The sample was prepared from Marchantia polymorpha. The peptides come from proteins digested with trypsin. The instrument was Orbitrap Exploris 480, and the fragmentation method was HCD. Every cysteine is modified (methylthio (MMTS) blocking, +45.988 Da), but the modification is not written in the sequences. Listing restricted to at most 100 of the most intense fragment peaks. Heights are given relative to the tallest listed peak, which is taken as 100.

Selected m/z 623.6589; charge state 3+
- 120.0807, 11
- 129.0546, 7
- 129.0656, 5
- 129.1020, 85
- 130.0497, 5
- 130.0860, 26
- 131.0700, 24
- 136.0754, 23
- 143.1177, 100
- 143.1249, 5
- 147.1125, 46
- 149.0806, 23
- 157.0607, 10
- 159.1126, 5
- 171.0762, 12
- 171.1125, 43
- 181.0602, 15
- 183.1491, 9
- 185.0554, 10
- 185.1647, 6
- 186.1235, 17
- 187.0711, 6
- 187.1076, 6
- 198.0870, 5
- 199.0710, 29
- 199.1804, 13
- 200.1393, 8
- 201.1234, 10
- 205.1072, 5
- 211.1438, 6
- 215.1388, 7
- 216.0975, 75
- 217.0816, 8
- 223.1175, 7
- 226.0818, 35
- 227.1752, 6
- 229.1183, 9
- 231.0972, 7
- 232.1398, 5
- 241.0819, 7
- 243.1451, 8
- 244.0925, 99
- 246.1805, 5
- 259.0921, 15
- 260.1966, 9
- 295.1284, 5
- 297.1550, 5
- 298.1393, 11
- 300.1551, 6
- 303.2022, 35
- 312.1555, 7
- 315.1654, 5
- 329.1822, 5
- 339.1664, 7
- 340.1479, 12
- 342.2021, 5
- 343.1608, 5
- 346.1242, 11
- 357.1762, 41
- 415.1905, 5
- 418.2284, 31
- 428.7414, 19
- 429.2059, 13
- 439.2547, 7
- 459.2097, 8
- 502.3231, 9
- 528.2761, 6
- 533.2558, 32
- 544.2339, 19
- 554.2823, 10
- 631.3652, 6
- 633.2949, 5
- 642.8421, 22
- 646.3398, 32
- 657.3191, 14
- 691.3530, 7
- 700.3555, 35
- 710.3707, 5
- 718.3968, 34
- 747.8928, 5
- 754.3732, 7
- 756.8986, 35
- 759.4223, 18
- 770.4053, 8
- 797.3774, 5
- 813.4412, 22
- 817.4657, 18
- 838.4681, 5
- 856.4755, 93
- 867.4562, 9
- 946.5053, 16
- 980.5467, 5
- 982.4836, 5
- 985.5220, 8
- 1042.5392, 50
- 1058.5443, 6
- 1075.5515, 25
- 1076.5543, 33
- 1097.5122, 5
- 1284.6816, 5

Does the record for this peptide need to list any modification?
No modification to report.

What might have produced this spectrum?
  NELLDGGKGEPLIDDGVK (0.99)

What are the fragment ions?
129.1020 y1-H2O, 130.0860 y1-NH3, 147.1125 y1, 183.1491 internal PL-CO, 186.1235 internal GK, 187.0711 internal GE, 199.1804 internal LL-CO, 201.1234 internal LD-CO, 211.1438 internal PL, 216.0975 a2, 226.0818 b2-H2O, 227.1752 internal LL, 229.1183 internal LD, 243.1451 internal GGK, 244.0925 b2, 246.1805 y2, 297.1550 internal KGE-H2O, 303.2022 y3, 315.1654 internal KGE, 329.1822 a3, 339.1664 b3-H2O, 340.1479 b3-NH3, 342.2021 internal LLD, 343.1608 internal LDGG, 357.1762 b3, 418.2284 y4, 428.7414 y8 2+, 439.2547 internal PLID, 533.2558 y5, 554.2823 internal PLIDD, 642.8421 y13 2+, 646.3398 y6, 691.3530 y14-H2O 2+, 700.3555 y14 2+, 747.8928 y15-H2O 2+, 756.8986 y15 2+, 759.4223 y7, 813.4412 y16 2+, 838.4681 y8-H2O, 856.4755 y8, 985.5220 y9, 1042.5392 y10, 1284.6816 y13
Looks chimeric with: AVEEVSEELLK (2+), giving 171.1125 b2, 260.1966 y2, 300.1551 b3, 502.3231 y4, 631.3652 y5, 718.3968 y6, 817.4657 y7, 946.5053 y8, 1075.5515 y9